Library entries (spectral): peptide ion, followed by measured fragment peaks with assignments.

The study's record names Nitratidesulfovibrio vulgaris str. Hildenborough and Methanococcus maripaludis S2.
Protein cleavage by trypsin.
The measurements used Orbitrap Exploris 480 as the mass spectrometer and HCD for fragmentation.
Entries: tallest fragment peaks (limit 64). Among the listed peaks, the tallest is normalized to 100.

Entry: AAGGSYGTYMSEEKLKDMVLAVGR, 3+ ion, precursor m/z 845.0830
115.087 26 a2
120.081 10
129.103 27
136.076 15 imm Y
143.082 22 b2
147.114 11
159.092 18
175.120 10 y1
216.099 51
317.219 10
327.147 10
343.210 28
363.168 50
434.244 9
456.296 11
462.238 24
515.332 11 y5
517.301 11
575.322 10
585.336 9
632.333 8
672.874 12
686.365 9
703.306 10
704.367 18
714.383 9
722.363 9
745.433 20 y7
765.918 17
771.897 9
787.935 16 y14 2+
797.734 16 y22 3+
815.427 20
816.401 16
817.442 8
821.414 9 y23 3+
835.945 34
853.459 23 y15 2+
854.445 8
860.472 19 y8
872.452 100
873.469 31
934.990 34 y16 2+
962.525 8
985.529 76
986.004 16
986.548 25
988.568 13 y9
1005.017 11 y18-H2O 2+
1014.025 95 y18 2+
1095.562 42 y19 2+
1101.639 20 y10
1114.579 56
1139.078 21 y20 2+
1167.584 12 y21 2+
1172.603 9
1196.093 50 y22 2+
1216.648 25
1227.663 63
1258.705 9
1259.699 21
1260.696 30
1326.733 20
1473.803 14
Chance of being right: 90%

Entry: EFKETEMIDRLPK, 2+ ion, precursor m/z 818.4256
110.072 7
120.081 6 imm F
129.102 100 y1-H2O
147.113 14 y1
155.082 5
226.156 6 y2-H2O
240.136 6
244.166 39 y2
249.124 12 a2
268.167 13
276.171 6 int FK
294.182 10
311.209 11
339.203 35
381.214 65
387.203 6 b3-H2O
393.252 6
408.225 13
410.277 26
426.237 16
438.272 35
467.231 7
480.282 42
497.308 8
507.295 8
513.351 27 y4
516.247 19 b4-H2O
525.305 17
534.254 19 b4
538.264 14
551.319 29
555.294 20
617.298 7 b5-H2O
628.378 11 y5
635.304 6 b5
644.376 6
654.361 9
671.865 7 y11-NH3 2+
672.374 20
680.373 29 y11 2+
698.389 12
741.464 11 y6
745.386 7 b12 2+
746.354 5
748.361 8
753.908 11 y12 2+
754.401 20
800.459 30
800.916 14
809.422 74 prec-H2O 2+
811.449 24
861.452 5
872.507 25 y7
974.523 6
1001.551 19 y8
1085.576 5 y9-NH3
1102.593 48 y9
1123.510 6 b9
1213.634 7 y10-H2O
1231.634 37 y10
1359.743 6 y11
1364.693 6 a11
1392.692 11 b11
1393.686 12 b11 iso1
Chance of being right: 99%